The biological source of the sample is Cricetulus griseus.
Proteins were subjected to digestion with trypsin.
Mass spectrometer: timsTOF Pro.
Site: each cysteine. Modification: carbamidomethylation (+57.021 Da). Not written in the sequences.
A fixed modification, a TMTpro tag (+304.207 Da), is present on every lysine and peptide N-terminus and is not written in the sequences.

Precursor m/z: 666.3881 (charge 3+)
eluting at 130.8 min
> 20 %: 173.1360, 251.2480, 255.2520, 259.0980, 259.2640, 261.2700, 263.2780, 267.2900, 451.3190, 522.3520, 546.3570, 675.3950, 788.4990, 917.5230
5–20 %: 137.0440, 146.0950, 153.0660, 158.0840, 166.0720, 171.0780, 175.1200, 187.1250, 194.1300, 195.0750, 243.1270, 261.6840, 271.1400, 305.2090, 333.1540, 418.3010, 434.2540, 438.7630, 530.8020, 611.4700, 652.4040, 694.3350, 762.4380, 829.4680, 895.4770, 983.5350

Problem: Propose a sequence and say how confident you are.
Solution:
- IQELETSLQEAK (99%)

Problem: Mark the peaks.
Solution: 675.3950 is b3, 522.3520 is y2, 788.4990 is b4, 546.3570 is b2, 451.3190 is y1, 917.5230 is b5, 762.4380 is y4-17, 418.3010 is b1, 261.6840 is y2(2+)